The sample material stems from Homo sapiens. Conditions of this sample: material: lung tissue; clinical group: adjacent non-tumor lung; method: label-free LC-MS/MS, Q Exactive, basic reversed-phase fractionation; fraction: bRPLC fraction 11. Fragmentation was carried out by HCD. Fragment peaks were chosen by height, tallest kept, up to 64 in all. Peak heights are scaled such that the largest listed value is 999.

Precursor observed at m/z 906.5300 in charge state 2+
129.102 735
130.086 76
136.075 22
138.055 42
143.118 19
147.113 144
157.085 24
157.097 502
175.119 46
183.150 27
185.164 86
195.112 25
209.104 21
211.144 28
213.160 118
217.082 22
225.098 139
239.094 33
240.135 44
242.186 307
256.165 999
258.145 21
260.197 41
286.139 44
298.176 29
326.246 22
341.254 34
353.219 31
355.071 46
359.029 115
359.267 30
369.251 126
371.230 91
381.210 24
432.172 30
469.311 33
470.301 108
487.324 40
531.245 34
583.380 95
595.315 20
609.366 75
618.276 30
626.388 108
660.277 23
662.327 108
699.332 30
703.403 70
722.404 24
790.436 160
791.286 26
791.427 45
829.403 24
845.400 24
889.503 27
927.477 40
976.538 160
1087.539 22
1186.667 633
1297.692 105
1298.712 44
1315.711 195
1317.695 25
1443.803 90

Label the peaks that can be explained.
  147.113 y1 +K
  260.197 y2 +L
  359.267 y3 +V
  487.324 y4 +Q
  703.403 y6 +SE
  790.436 y7 +S
  889.503 y8 +V
  976.538 y9 +S
  1186.667 y11 +PI
  1315.711 y12 +E
  1443.803 y13 +K
  722.404 y13++
  157.097 b1 +[Carbamyl]-I
  256.165 b2 +V
  369.251 b3 +L
  626.388 b5 +KE
  130.086 y1-NH3
  242.186 y2-H2O
  469.311 y4-H2O
  470.301 y4-NH3
  1297.692 y12-H2O
  609.366 b5-NH3
  129.102 a1
  341.254 a3
  183.150 int(PI-CO)
  185.164 int(VL-CO)
  211.144 int(PI)
  213.160 int(VL)
  217.082 int(SE)
  240.135 int(KE-H2O)
  258.145 int(KE)
  298.176 int(PIS)
  353.219 int(LKE-H2O)
  371.230 int(LKE)
  432.172 int(SSEQ)

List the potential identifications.
[Carbamyl]-IVLKEPISVSSEQVLK, 0.99

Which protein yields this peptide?
Carbonic anhydrase 2 (CA2, P00918), residues 209 to 224.

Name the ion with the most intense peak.
The peak at m/z 256.165 is assigned to b2, which represents the first 2 residues (IV), charge 1+.

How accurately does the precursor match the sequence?
The calculated m/z equals 906.5275; accordingly, the error equals +2.8 ppm.

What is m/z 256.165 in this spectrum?
That peak, m/z 256.165, is b2: the first 2 residues (IV), charge 1+.